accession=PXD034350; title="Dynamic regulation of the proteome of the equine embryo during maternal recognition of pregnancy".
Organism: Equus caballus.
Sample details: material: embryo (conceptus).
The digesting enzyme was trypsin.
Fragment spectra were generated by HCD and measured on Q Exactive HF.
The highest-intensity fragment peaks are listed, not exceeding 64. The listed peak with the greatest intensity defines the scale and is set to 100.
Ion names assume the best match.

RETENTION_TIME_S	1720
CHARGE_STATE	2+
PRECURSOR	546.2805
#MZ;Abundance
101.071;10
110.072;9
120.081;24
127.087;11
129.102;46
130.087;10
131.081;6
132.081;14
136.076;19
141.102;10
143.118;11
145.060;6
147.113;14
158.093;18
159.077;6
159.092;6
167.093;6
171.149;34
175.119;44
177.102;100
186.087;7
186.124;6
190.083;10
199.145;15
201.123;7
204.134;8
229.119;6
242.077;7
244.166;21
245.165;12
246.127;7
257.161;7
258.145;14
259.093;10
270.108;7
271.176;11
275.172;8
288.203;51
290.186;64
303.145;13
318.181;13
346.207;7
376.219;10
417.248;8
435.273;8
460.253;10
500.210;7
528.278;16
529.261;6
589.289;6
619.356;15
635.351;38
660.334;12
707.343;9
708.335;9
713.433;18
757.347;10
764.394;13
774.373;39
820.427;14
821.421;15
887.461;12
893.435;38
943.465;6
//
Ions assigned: 147.11: y1 +K, 275.17: y2 +Q, 346.21: y3 +A, 460.25: y4 +N, 589.29: y5 +E, 660.33: y6 +A, 774.37: y7 +N, 887.46: y8 +L, 318.18: b2 +[+57.0215]-FL, 129.10: y1-H2O, 130.09: y1-NH3, 257.16: y2-H2O, 258.15: y2-NH3, 757.35: y7-NH3, 177.10: a1, 290.19: a2, 101.07: Q immonium, 120.08: F immonium
Assignment: [+57.0215]-FLNAENAQK
Confidence: 80%
Other contenders: anything else (confidence 20%)
Observed mass: 1090.546 Da